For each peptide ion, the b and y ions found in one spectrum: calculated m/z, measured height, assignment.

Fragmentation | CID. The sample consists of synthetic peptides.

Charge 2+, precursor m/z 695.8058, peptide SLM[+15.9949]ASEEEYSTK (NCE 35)
{201.1234, 0.6} "b2"
{248.1605, 1.7} "y2"
{335.1925, 11.1} "y3"
{348.1588, 8.3} "b3"
{419.1959, 7.9} "b4"
{443.1954, 0.7} "y7++"
{486.7115, 0.1} "y8++"
{498.2558, 12.4} "y4"
{506.2279, 4.8} "b5"
{522.2300, 0.1} "y9++"
{595.7477, 100.0} "y10++"
{627.2985, 9.1} "y5"
{635.2705, 3.5} "b6"
{652.2897, 3.6} "y11++"
{756.3410, 16.5} "y6"
{764.3131, 3.5} "b7"
{885.3836, 20.2} "y7"
{893.3557, 6.0} "b8"
{972.4156, 36.6} "y8"
{1043.4528, 47.7} "y9"
{1056.4191, 9.0} "b9"
{1143.4510, 3.1} "b10"
{1190.4882, 13.0} "y10"
{1244.4988, 1.2} "b11"

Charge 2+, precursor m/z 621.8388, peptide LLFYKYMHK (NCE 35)
{227.1754, 19.0} "b2"
{284.1717, 6.8} "y2"
{333.2047, 0.2} "b5++"
{353.6889, 0.7} "y5++"
{374.2438, 14.2} "b3"
{415.2122, 5.3} "y3"
{435.2206, 3.6} "y6++"
{480.2566, 1.1} "b7++"
{508.7548, 100.0} "y7++"
{537.3071, 6.2} "b4"
{548.7861, 14.7} "b8++"
{565.2968, 22.2} "y8++"
{578.2755, 30.9} "y4"
{665.4021, 3.4} "b5"
{706.3705, 26.8} "y5"
{828.4655, 6.8} "b6"
{869.4338, 43.0} "y6"
{959.5059, 15.5} "b7"
{1016.5023, 57.9} "y7"
{1096.5648, 37.3} "b8"
{1129.5863, 1.6} "y8"

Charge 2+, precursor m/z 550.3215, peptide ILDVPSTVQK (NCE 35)
{227.1754, 12.6} "b2"
{275.1714, 0.9} "y2"
{330.1898, 0.7} "y6++"
{342.2024, 20.6} "b3"
{374.2398, 0.5} "y3"
{379.7240, 0.3} "y7++"
{437.2375, 0.2} "y8++"
{441.2708, 34.6} "b4"
{475.2875, 0.7} "y4"
{493.7795, 1.5} "y9++"
{538.3235, 1.2} "b5"
{562.3195, 1.5} "y5"
{625.3555, 0.3} "b6"
{659.3723, 100.0} "y6"
{726.4033, 0.5} "b7"
{758.4407, 9.6} "y7"
{825.4716, 1.7} "b8"
{873.4677, 57.3} "y8"
{953.5302, 5.3} "b9"
{986.5517, 2.1} "y9"

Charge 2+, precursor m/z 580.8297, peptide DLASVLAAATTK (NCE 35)
{229.1183, 18.0} "b2"
{248.1605, 5.5} "y2"
{300.1554, 14.2} "b3"
{338.2054, 0.1} "y7++"
{349.2082, 47.5} "y3"
{387.1874, 11.2} "b4"
{420.2453, 51.0} "y4"
{466.7742, 3.6} "y10++"
{486.2558, 23.4} "b5"
{491.2824, 51.0} "y5"
{523.3162, 0.8} "y11++"
{562.3195, 83.3} "y6"
{599.3399, 24.3} "b6"
{670.3770, 30.1} "b7"
{675.4036, 100.0} "y7"
{741.4141, 37.6} "b8"
{774.4720, 24.5} "y8"
{812.4512, 39.8} "b9"
{861.5040, 42.4} "y9"
{913.4989, 9.8} "b10"
{932.5411, 41.7} "y10"
{1014.5466, 0.9} "b11"

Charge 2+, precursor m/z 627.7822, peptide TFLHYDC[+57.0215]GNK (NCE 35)
{249.1234, 24.3} "b2"
{261.1557, 2.7} "y2"
{297.1210, 1.1} "y5++"
{318.1772, 3.5} "y3"
{362.2074, 6.6} "b3"
{389.1819, 0.4} "b6++"
{447.1822, 71.4} "y7++"
{469.1973, 0.7} "b7++"
{478.2079, 27.0} "y4"
{499.2664, 25.5} "b4"
{503.7242, 100.0} "y8++"
{554.7295, 2.5} "b9++"
{577.2584, 18.0} "y9++"
{593.2348, 32.7} "y5"
{662.3297, 16.5} "b5"
{756.2981, 96.7} "y6"
{777.3566, 21.5} "b6"
{893.3571, 93.7} "y7"
{937.3873, 5.4} "b7"
{994.4088, 5.1} "b8"
{1006.4411, 38.4} "y8"
{1108.4517, 13.4} "b9"
{1153.5095, 0.5} "y9"

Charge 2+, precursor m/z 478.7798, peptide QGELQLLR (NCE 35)
{175.1190, 32.3} "y1"
{186.0873, 3.0} "b2"
{265.1765, 0.3} "y4++"
{288.2030, 54.9} "y2"
{315.1299, 9.1} "b3"
{321.7185, 5.5} "y5++"
{386.2398, 1.9} "y6++"
{401.2871, 100.0} "y3"
{414.7505, 0.5} "y7++"
{428.2140, 9.3} "b4"
{529.3456, 55.9} "y4"
{556.2725, 2.4} "b5"
{642.4297, 24.2} "y5"
{669.3566, 2.8} "b6"
{771.4723, 6.8} "y6"
{782.4407, 5.1} "b7"
{828.4938, 3.5} "y7"

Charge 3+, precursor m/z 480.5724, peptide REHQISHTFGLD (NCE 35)
{134.0448, 0.1} "y1"
{212.1086, 1.1} "b3++"
{247.1288, 4.6} "y2"
{276.1379, 15.3} "b4++"
{286.1510, 2.5} "b2"
{304.1503, 2.0} "y3"
{332.6799, 7.0} "b5++"
{345.1663, 0.3} "y6++"
{376.1959, 0.9} "b6++"
{423.2099, 18.9} "b3"
{444.7254, 7.0} "b7++"
{445.2243, 7.0} "y8++"
{451.2187, 3.0} "y4"
{495.2492, 9.9} "b8++"
{509.2536, 3.2} "y9++"
{551.2685, 4.7} "b4"
{552.2664, 2.1} "y5"
{568.7834, 19.1} "b9++"
{577.7831, 1.2} "y10++"
{597.2941, 94.3} "b10++"
{642.3044, 0.1} "y11++"
{653.8362, 100.0} "b11++"
{664.3525, 2.9} "b5"
{689.3253, 0.5} "y6"
{751.3846, 1.1} "b6"
{776.3574, 7.4} "y7"
{888.4435, 0.6} "b7"
{889.4414, 4.3} "y8"
{989.4911, 0.1} "b8"
{1017.5000, 0.2} "y9"
{1136.5596, 0.1} "b9"